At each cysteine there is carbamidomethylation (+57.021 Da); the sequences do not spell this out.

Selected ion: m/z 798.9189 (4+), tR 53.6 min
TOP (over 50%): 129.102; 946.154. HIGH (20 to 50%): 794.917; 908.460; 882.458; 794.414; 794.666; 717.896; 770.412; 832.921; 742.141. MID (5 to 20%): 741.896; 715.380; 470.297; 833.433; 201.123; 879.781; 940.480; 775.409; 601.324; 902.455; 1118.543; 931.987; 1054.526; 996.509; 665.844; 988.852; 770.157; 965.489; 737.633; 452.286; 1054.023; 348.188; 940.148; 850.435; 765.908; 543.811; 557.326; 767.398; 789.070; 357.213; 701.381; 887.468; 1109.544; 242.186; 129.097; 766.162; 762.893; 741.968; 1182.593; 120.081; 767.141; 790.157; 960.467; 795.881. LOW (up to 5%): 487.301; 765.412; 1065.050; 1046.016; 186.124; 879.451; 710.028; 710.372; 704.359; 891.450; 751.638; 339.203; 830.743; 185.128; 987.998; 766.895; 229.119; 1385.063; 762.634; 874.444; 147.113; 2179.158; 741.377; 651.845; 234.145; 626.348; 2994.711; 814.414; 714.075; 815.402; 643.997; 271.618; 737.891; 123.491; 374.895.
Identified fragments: imm F = 120.08, y1-H2O = 129.10, y1 = 147.11, int. GK = 186.12, a2 = 201.12, b2 = 229.12, y2 = 234.15, int. LK = 242.19, b3-H2O = 339.20, y3 = 348.19, b3 = 357.21, b4-H2O = 452.29, b4 = 470.30, y8²⁺ = 487.30, b10²⁺ = 543.81, b5 = 557.33, b11²⁺ = 601.32, b6-H2O = 626.35, b12²⁺ = 665.84, b7 = 701.38, b13²⁺ = 715.38, y12²⁺ = 717.90, y13-NH3²⁺ = 766.90, y13-NH3²⁺ 13C = 767.40, y27⁴⁺ = 770.16, y27⁴⁺ 13C = 770.41, y13²⁺ = 775.41, parent-H2O⁴⁺ = 794.41, parent-NH3⁴⁺ = 794.67, parent-NH3⁴⁺ 13C = 794.92, y14²⁺ = 832.92, y22³⁺ = 850.44, y23³⁺ = 879.45, y15²⁺ = 882.46, b17²⁺ = 908.46, y16²⁺ = 931.99, y25³⁺ = 946.15, y17-NH3²⁺ = 988.00, y26³⁺ = 988.85, y17²⁺ = 996.51, b19²⁺ = 1046.02, y18²⁺ = 1054.02, y18²⁺ 13C = 1054.53, y19-H2O²⁺ = 1109.54, y19²⁺ = 1118.54, y20²⁺ = 1182.59
Interpretation: DLKLSSGKKEDEVVDDGFQEVRNKKNSK [high]
Modifications: none
Theoretical neutral mass: 3191.6422 Da
Matched intensity: 71%
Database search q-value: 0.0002
Source protein: Protein PRRC2C-like (LOC113493000, A0A7E5VE28)
Protein positions: 1280-1307
Taxon: Trichoplusia ni
Observed mass: 3191.646 Da

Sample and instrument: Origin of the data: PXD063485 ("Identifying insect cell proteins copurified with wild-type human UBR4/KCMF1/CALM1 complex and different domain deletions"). Source organism: Trichoplusia ni. Recorded for this sample: strain: High Five cells; material: purified recombinant human UBR4/KCMF1/CALM1 complex with copurified insect proteins; extract: HisTrap affinity and size-exclusion purification. Digestion of the proteins employed Asp-N. MS2 spectra: HCD, acquired on Orbitrap Exploris 480.